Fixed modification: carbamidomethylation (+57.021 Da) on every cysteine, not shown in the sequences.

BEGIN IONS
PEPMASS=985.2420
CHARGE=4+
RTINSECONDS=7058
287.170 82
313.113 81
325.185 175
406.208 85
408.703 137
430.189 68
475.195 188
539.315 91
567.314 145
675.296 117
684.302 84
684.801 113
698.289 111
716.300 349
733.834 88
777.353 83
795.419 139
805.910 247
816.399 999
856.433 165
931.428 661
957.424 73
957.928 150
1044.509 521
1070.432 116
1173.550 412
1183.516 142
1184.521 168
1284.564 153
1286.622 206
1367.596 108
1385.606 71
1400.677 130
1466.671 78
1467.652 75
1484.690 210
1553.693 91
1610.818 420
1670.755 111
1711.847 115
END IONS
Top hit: SGGICGPSPPCITTVSVNESLLTPLNLEIDPNAQCVK - 90%
Modifications: only the fixed ones
Mass error: +3.0 ppm
Explained intensity: 80%
Bonds covered: 15 of 36
Precursor neutral mass: 3936.939 Da
What each peak is: 406.21: y(3); 816.40: y(7); 408.70: y(7)++; 931.43: y(8); 1044.51: y(9); 1173.55: y(10); 1400.68: y(12); 1610.82: y(14); 805.91: y(14)++; 1711.85: y(15); 856.43: y(15)++; 475.20: b(5); 716.30: b(8); 1070.43: b(11); 1183.52: b(12); 1284.56: b(13); 1385.61: b(14); 1484.69: b(15); 698.29: b(8)-H2O; 1367.60: b(14)-H2O; 1466.67: b(15)-H2O; 1553.69: b(16)-H2O; 325.19: internal PLN; 430.19: internal SVNE; 567.31: internal PLNLE; 1184.52: b(12) isotope

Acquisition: Study of how the source of dietary protein changes gut microbiota composition and function in mice, using metaproteomics of fecal samples. Conventional and germ-free C57BL/6J mice were fed a series of defined diets (soy, casein, brown rice, yeast, pea, egg white protein at 20% or 40%) for one week each, with feces collected at the end of each week. Recorded for this sample: strain: C57BL/6J; material: feces; treatment: 20% casein protein diet. Protease used: trypsin. MS2 spectra: HCD, acquired on Q Exactive HF.